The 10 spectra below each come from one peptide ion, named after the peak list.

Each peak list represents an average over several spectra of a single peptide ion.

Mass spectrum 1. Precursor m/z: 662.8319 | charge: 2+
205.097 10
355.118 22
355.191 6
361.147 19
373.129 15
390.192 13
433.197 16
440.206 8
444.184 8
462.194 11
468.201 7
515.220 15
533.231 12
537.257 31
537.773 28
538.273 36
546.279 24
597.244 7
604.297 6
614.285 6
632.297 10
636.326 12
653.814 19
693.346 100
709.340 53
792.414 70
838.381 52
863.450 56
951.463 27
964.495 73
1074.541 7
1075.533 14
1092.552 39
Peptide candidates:
1) TMQTAVGVFGGEK | 99%
PTMs: none | Molecular formula: C57H93N15O19S
Labelled peaks:
693.35: y7
964.50: y10
792.41: y8
863.45: y9
1092.55: y11
538.27: y11-H2O^2 13C
537.26: y5
537.77: y11-H2O^2
361.15: b3
653.81: precursor-H2O^2
515.22: b5-H2O
1075.53: y11-NH3
390.19: y4
636.33: y6
533.23: b5
462.19: b4
632.30: b6
205.10: a2
444.18: b4-H2O
1074.54: y11-H2O
614.29: b6-H2O
604.30: a6

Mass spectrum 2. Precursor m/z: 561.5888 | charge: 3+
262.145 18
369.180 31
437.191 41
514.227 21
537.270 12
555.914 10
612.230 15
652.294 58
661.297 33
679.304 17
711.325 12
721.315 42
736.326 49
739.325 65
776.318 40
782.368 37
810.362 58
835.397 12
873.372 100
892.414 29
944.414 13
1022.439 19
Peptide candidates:
1) RPDPADSAPDFHDSR | 99%
PTMs: none | Molecular formula: C70H103N23O26
Labelled peaks:
873.37: y7
739.33: b7
810.36: b8
652.29: b6
721.32: b7-H2O
437.19: y7^2
776.32: y6
782.37: a8
661.30: y5
369.18: b3
514.23: y4
1022.44: b10
262.15: y2
612.23: int. PDFHD
944.41: y8
537.27: b5
711.33: a7
555.91: precursor-NH3^3

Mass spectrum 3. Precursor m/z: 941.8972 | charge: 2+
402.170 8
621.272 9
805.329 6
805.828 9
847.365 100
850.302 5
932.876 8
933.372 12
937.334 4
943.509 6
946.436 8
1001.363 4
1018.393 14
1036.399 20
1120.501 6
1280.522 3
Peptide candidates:
1) SWQSNC[Carbamidomethyl]SSVPEGSENSK | 99%
PTMs: carbamidomethylation on C6 | Molecular formula: C75H115N23O32S
Labelled peaks:
847.37: y8
1036.40: b9
1018.39: b9-H2O
933.37: precursor-NH3^2
621.27: y6
805.83: y15^2 13C
932.88: precursor-H2O^2
946.44: y9
402.17: b3
805.33: y15^2
1120.50: y11
850.30: b7
937.33: b8
1280.52: y12

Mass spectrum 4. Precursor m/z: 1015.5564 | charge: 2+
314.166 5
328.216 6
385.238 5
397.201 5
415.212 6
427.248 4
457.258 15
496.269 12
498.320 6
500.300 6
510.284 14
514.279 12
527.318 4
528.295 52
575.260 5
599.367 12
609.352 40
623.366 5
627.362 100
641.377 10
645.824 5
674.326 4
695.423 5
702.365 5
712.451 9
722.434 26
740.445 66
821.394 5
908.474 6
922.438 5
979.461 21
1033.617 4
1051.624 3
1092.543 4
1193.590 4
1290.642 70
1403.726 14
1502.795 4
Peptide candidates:
1) TIIEAVLPTLGTFVDDTPK | 99%
PTMs: none | Molecular formula: C93H152N20O30
Labelled peaks:
627.36: b6
1290.64: y12
740.45: b7
528.30: b5
609.35: b6-H2O
722.43: b7-H2O
979.46: y9
457.26: b4
1403.73: y13
510.28: b5-H2O
599.37: a6
712.45: a7
328.22: b3
500.30: a5
908.47: y17^2
314.17: int. IEA
575.26: y5
702.37: y13^2
922.44: y8
645.82: y12^2
821.39: y7
1033.62: b10-H2O
1092.54: y10
674.33: y6
1193.59: y11
427.25: int. IIEA
1502.80: y14
1051.62: b10

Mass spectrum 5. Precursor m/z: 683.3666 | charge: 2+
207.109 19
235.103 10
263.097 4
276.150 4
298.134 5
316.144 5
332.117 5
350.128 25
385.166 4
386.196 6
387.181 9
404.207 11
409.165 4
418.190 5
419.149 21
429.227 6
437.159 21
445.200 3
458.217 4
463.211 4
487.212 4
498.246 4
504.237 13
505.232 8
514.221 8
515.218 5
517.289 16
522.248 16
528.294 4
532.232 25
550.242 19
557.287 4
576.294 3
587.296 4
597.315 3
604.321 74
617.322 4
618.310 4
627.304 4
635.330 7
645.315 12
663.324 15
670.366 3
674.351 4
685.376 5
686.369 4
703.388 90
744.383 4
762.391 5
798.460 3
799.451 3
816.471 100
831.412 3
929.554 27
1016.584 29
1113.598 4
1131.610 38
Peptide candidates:
1) SFDSLLVSLQEK | 99%
PTMs: none | Molecular formula: C61H100N14O21
Labelled peaks:
816.47: y7
703.39: y6
604.32: y5
1131.61: y10
1016.58: y9
929.55: y8
350.13: b3
532.23: b5-H2O
437.16: b4
419.15: b4-H2O
207.11: a2
550.24: b5
522.25: a5
517.29: y4
663.32: b6
645.32: b6-H2O
404.21: y3
235.10: b2
387.18: y3-NH3
635.33: a6
386.20: y3-H2O
429.23: int. DSLL
762.39: b7
316.14: int. DSL
685.38: y6-H2O
332.12: b3-H2O
298.13: int. DSL-H2O
263.10: int. FD
674.35: precursor-H2O^2
276.15: y2
1113.60: y10-H2O
463.21: int. FDSL
409.17: a4
686.37: y6-H2O 13C
458.22: int. SLQE
744.38: b7-H2O
587.30: y5-NH3
799.45: y7-NH3
798.46: y7-H2O
831.41: b8-H2O

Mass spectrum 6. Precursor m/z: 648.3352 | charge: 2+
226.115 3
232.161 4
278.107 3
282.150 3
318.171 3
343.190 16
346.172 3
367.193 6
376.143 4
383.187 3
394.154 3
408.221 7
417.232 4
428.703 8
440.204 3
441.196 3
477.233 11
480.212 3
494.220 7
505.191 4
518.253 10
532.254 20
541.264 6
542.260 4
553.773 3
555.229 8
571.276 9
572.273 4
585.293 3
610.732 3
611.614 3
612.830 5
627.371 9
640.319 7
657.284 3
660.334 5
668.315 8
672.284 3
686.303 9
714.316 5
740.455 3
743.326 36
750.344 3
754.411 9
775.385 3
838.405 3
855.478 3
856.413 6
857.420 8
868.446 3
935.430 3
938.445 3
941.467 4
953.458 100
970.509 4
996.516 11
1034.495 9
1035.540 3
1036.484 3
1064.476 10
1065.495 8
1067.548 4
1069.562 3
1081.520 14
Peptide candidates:
1) TLQPLGDYGFGK | 99%
PTMs: none | Molecular formula: C60H90N14O18
Labelled peaks:
953.46: y9
743.33: y7
532.25: y10-H2O^2
343.19: b3
1081.52: y10
477.23: y9^2
1064.48: y10-NH3
571.28: y5
686.30: y6
668.32: y6-H2O
428.70: y8^2
1065.50: y10-NH3 13C
408.22: y4
541.26: y10^2
856.41: y8
572.27: y5 13C
935.43: y9-H2O
838.41: y8-H2O
226.12: int. QP
383.19: int. PLGD

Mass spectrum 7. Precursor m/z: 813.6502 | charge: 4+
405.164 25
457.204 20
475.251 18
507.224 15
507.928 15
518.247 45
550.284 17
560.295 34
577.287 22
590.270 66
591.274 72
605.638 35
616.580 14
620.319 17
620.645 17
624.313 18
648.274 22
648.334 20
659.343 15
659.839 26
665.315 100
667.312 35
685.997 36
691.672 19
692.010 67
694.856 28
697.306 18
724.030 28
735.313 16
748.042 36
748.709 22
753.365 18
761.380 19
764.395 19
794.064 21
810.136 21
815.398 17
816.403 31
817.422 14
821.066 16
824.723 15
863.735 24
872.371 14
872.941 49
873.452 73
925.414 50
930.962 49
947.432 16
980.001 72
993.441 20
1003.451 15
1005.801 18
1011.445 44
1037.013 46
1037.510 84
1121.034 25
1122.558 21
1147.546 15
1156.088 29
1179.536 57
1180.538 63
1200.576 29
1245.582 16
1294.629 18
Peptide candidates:
1) RKPSPEFYLQAADQLNVDPASC[Carbamidomethyl]VFIDDR | 90%
PTMs: carbamidomethylation on C22 | Molecular formula: C143H219N39O46S
Labelled peaks:
665.32: y5
1037.51: b18^2 13C
873.45: b15^2 13C
590.27: y10^2
1180.54: y10 13C
1179.54: y10
872.94: b15^2
1037.01: b18^2
518.25: y4
1011.45: y8
816.40: b14^2
694.86: b12^2
724.03: b19^3
405.16: y3
1121.03: b20^2
648.27: y5-NH3
993.44: y8-H2O
764.40: y6
691.67: b18^3
697.31: y12^2
475.25: int. VFID
620.65: b16^3 13C
620.32: b16^3
1003.45: y18^2
659.34: b11^2

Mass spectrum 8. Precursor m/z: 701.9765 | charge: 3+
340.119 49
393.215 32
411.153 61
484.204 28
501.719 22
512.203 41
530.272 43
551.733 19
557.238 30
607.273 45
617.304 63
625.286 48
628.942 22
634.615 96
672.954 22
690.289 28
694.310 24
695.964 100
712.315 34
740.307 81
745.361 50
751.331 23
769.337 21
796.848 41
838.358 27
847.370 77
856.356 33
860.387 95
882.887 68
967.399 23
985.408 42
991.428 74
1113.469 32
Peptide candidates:
1) SDHATLSGSEQMDQSHFAR | 99%
PTMs: none | Molecular formula: C85H130N28O33S
Labelled peaks:
695.96: precursor-H2O^3
634.62: y17^3
860.39: y7
740.31: y13^2
847.37: y15^2
991.43: y8
882.89: y16^2
617.30: y5
411.15: b4
745.36: y6
340.12: b3
625.29: b6
607.27: b6-H2O
530.27: y4
985.41: b10
512.20: b5
796.85: y14^2
712.32: b7
856.36: b9
1113.47: b11
393.22: y3
557.24: b11^2
484.20: b10-H2O^2
838.36: b9-H2O
694.31: b7-H2O
751.33: b8-H2O
967.40: b10-H2O
672.95: y18^3
769.34: b8
551.73: y9-NH3^2

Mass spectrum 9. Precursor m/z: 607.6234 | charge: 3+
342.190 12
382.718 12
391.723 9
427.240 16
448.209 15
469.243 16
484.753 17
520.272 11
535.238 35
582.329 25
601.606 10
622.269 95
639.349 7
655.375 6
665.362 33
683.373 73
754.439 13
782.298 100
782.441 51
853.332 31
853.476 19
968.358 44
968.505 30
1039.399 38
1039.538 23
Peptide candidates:
1) SRPGALTVADAC[Carbamidomethyl]SSADSR | 99%
PTMs: carbamidomethylation on C12 | Molecular formula: C71H121N25O29S
Labelled peaks:
782.30: y7
622.27: y6
683.37: b7
782.44: b8
968.36: y9
1039.40: y10
535.24: y5
665.36: b7-H2O
853.33: y8
968.51: b10
582.33: b6
1039.54: b11
853.48: b9
484.75: b10^2
427.24: b9^2
469.24: b5
448.21: y4
754.44: a8
342.19: b7^2
382.72: b8-H2O^2
520.27: b11^2
601.61: precursor-H2O^3
391.72: b8^2
655.38: a7

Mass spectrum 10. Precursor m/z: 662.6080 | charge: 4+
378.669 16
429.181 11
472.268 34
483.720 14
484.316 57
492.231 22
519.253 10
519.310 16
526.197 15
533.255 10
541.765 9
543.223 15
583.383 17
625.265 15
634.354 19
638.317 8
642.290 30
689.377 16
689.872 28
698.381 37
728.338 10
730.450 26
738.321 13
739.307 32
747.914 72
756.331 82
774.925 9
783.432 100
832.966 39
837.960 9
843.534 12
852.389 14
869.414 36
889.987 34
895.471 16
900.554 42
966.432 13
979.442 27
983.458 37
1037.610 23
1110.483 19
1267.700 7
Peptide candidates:
1) QYHNVNINVAVQTEHGLFVPVIR | 99%
PTMs: none | Molecular formula: C120H187N35O33
Labelled peaks:
783.43: y14^2
756.33: b6
747.91: y13^2
484.32: y4
900.55: y8
832.97: y15^2
698.38: y12^2
983.46: b8
869.41: b7
889.99: y16^2
739.31: b6-NH3
642.29: b5
689.87: y12-NH3^2
730.45: y6
1037.61: y9
492.23: b8^2
634.35: y11^2
583.38: y5
519.31: y9^2
689.38: y12-H2O^2
378.67: b6^2
526.20: b4-NH3
625.27: b5-NH3
543.22: b4
483.72: b8-NH3^2
852.39: b7-NH3
966.43: b8-NH3
738.32: b6-H2O
843.53: y7
429.18: b3
533.26: b9-NH3^2
728.34: a6
541.77: b9^2
774.93: y14-NH3^2
1267.70: y11

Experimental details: The sample originates from Zea mays. The method of fragmentation was CID.